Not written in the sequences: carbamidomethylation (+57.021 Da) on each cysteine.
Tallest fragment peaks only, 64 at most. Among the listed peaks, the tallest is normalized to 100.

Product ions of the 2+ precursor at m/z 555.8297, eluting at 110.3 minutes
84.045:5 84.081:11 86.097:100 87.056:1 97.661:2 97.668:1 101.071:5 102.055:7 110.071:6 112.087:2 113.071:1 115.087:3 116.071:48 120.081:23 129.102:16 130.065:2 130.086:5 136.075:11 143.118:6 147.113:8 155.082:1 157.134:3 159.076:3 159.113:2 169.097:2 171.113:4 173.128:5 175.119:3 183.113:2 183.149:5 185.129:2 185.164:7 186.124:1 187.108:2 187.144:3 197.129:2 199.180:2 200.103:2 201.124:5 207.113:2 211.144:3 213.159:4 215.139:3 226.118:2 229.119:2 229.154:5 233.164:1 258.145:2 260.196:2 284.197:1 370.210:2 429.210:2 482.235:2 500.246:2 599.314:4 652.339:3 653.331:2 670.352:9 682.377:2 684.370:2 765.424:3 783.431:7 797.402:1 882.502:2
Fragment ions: 84.045 [immonium Q-NH3] | 86.097 [immonium L/I] | 101.071 [immonium Q] | 116.071 [y1] | 143.118 [internal AV-CO] | 157.134 [internal AL-CO] | 159.076 [b2] | 171.113 [internal AV] | 185.129 [internal AL] | 185.164 [internal LV-CO] | 200.103 [internal AQ] | 211.144 [y2-H2O] | 213.159 [internal LV] | 229.154 [y2] | 284.197 [internal VAL] | 370.210 [internal AQAV] | 429.210 [b5] | 482.235 [b6-H2O] | 500.246 [b6] | 599.314 [b7] | 652.339 [b8-H2O] | 653.331 [b8-NH3] | 670.352 [b8] | 765.424 [b9-H2O] | 783.431 [b9] | 882.502 [b10]
Rank 1: TGAAQAVALVLP
Confidence: confident, 99%
Modifications: none
Bond coverage: 8 of 11
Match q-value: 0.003
Measured neutral mass: 1109.645 Da
Termini: one end was not made by the enzyme
Residues whose order the peaks leave open: T1-G2, A3-Q5

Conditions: Protein digestion was performed with trypsin. Acquisition: HCD on Q Exactive Plus.